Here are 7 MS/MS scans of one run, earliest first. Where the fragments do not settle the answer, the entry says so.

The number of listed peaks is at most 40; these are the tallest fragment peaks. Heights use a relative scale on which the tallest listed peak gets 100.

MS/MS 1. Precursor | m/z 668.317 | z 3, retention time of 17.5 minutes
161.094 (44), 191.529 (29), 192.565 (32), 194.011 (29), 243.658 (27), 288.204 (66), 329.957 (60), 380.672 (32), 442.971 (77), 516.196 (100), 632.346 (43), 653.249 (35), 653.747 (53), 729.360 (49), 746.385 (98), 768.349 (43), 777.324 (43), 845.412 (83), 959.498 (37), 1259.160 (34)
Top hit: QQTHANNYSNVNTQDIR
Confidence: probable, 90%
Peak assignments:
161.094 44 none
191.529 29 none
192.565 32 none
194.011 29 none
243.658 27 none
288.204 66 y2
329.957 60 none
380.672 32 none
442.971 77 none
516.196 100 none
632.346 43 y5
653.249 35 none
653.747 53 none
729.360 49 y6-NH3
746.385 98 y6
768.349 43 none
777.324 43 b7-NH3
845.412 83 none
959.498 37 y8
1259.160 34 none

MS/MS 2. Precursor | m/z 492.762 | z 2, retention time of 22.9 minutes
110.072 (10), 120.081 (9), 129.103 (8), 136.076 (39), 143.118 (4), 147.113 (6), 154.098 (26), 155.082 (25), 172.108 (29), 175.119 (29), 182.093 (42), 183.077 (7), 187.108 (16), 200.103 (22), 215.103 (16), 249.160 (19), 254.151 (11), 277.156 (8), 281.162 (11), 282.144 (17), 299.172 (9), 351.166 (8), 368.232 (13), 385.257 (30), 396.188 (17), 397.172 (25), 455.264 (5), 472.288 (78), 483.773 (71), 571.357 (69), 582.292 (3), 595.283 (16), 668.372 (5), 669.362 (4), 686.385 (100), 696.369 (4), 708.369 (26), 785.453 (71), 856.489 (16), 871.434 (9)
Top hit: LYIYQER
Confidence: likely, 75%
Peak assignments:
110.072 10 none
120.081 9 none
129.103 8 none
136.076 39 immonium Y
143.118 4 none
147.113 6 none
154.098 26 none
155.082 25 none
172.108 29 none
175.119 29 y1
182.093 42 none
183.077 7 none
187.108 16 none
200.103 22 none
215.103 16 none
249.160 19 a2
254.151 11 none
277.156 8 b2
281.162 11 none
282.144 17 none
299.172 9 none
351.166 8 none
368.232 13 none
385.257 30 none
396.188 17 none
397.172 25 none
455.264 5 none
472.288 78 none
483.773 71 none
571.357 69 none
582.292 3 none
595.283 16 y4
668.372 5 none
669.362 4 none
686.385 100 none
696.369 4 none
708.369 26 y5
785.453 71 none
856.489 16 none
871.434 9 y6

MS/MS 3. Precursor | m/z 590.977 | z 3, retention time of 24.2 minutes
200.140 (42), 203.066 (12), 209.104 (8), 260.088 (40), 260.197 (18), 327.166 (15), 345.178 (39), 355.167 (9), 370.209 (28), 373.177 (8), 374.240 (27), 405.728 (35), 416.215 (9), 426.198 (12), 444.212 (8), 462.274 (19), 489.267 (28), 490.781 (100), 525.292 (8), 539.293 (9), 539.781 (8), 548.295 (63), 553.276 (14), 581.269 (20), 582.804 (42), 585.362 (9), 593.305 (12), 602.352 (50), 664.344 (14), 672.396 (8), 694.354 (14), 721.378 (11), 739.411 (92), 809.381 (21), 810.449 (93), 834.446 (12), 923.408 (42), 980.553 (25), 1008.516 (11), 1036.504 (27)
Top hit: NINEEKEELSPEVIK
Confidence: possible, 60%
Peak assignments:
200.140 42 a2
203.066 12 none
209.104 8 none
260.088 40 none
260.197 18 y2
327.166 15 none
345.178 39 none
355.167 9 none
370.209 28 none
373.177 8 none
374.240 27 none
405.728 35 none
416.215 9 none
426.198 12 none
444.212 8 none
462.274 19 none
489.267 28 none
490.781 100 none
525.292 8 none
539.293 9 none
539.781 8 none
548.295 63 none
553.276 14 none
581.269 20 none
582.804 42 none
585.362 9 y5
593.305 12 none
602.352 50 none
664.344 14 none
672.396 8 y6
694.354 14 none
721.378 11 none
739.411 92 none
809.381 21 none
810.449 93 none
834.446 12 none
923.408 42 none
980.553 25 none
1008.516 11 none
1036.504 27 none

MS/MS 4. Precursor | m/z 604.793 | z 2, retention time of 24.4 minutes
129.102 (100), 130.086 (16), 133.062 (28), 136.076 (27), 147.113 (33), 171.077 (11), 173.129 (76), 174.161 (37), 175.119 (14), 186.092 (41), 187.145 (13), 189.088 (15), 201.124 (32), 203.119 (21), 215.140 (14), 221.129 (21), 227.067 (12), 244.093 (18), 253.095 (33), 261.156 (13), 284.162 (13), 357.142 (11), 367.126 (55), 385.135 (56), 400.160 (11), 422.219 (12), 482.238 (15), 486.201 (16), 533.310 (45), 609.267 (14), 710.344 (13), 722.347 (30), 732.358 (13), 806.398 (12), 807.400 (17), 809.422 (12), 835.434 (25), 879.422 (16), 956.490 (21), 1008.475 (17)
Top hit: SLEFNEDINK
Confidence: probable, 85%
Peak assignments:
129.102 100 y1-H2O
130.086 16 y1-NH3
133.062 28 none
136.076 27 none
147.113 33 y1
171.077 11 none
173.129 76 a2
174.161 37 none
175.119 14 none
186.092 41 none
187.145 13 none
189.088 15 none
201.124 32 b2
203.119 21 none
215.140 14 none
221.129 21 none
227.067 12 none
244.093 18 none
253.095 33 none
261.156 13 y2
284.162 13 none
357.142 11 none
367.126 55 none
385.135 56 none
400.160 11 none
422.219 12 none
482.238 15 none
486.201 16 none
533.310 45 none
609.267 14 none
710.344 13 none
722.347 30 none
732.358 13 y6
806.398 12 none
807.400 17 none
809.422 12 none
835.434 25 none
879.422 16 y7
956.490 21 none
1008.475 17 y8

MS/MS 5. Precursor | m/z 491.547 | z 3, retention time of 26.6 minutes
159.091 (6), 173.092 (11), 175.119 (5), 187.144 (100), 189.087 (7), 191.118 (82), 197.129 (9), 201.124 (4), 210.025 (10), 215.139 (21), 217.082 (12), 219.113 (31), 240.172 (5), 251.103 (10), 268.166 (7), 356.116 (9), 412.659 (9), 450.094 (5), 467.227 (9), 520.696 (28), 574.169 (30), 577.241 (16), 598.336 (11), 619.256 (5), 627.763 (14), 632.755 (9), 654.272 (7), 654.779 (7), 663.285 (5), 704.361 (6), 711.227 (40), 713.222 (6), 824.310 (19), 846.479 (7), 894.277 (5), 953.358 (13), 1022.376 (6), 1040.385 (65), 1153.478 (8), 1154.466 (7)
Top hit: unidentified

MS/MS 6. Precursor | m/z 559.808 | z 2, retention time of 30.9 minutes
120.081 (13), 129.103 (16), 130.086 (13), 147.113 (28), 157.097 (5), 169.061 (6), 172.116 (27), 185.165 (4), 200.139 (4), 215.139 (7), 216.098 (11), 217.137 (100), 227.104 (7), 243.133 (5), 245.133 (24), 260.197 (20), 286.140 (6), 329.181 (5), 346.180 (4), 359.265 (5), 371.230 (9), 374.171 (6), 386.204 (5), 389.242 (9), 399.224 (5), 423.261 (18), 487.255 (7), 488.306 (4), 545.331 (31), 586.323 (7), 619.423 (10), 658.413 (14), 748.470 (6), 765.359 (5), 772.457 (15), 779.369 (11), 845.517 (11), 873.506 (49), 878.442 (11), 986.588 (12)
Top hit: EGSPEFIVIK
Confidence: probable, 95%
Peak assignments:
120.081 13 immonium F
129.103 16 y1-H2O
130.086 13 y1-NH3
147.113 28 y1
157.097 5 none
169.061 6 b2-H2O
172.116 27 none
185.165 4 none
200.139 4 none
215.139 7 none
216.098 11 none
217.137 100 none
227.104 7 none
243.133 5 none
245.133 24 none
260.197 20 y2
286.140 6 none
329.181 5 none
346.180 4 none
359.265 5 y3
371.230 9 none
374.171 6 int(PEF)
386.204 5 none
389.242 9 none
399.224 5 none
423.261 18 y7++
487.255 7 int(PEFI)
488.306 4 none
545.331 31 none
586.323 7 int(PEFIV)
619.423 10 y5
658.413 14 none
748.470 6 y6
765.359 5 none
772.457 15 none
779.369 11 none
845.517 11 y7
873.506 49 none
878.442 11 none
986.588 12 none
Probably co-isolated: MLTNIGVELK, 2+, precursor 559.32. Ions: b2 245.133, b3 346.180, y3 389.242, y4 488.306, y5 545.331, y6 658.413, y7 772.457, y8 873.506, y9 986.588

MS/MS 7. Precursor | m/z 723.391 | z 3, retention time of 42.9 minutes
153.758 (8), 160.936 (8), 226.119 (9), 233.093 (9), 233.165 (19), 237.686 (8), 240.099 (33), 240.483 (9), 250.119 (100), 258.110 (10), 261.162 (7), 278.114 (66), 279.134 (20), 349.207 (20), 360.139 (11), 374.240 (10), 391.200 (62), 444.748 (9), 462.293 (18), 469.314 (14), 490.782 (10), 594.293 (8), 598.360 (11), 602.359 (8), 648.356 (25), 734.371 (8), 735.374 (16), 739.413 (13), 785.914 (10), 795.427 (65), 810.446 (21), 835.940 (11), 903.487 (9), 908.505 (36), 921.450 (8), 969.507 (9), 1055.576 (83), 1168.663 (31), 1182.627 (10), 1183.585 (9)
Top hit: unidentified
Some peaks fit a peptide that may have been co-isolated: NYIFIFGEITTK, 2+, precursor 723.39. Ions: b2 278.114, y3 349.207, b3 391.200, y4 462.293, y6 648.356, y7 795.427, y8 908.505, y9 1055.576, y10 1168.663

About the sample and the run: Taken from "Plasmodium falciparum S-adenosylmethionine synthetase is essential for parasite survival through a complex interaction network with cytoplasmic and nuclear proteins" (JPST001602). Sample details: organism: Plasmodium falciparum; strain: NF54; extract: streptavidin pull-down of biotinylated proteins; method: nanoLC-MS/MS Orbitrap Exploris 480 DDA positive mode. The enzyme used for digestion was trypsin. Peptides were fragmented with HCD.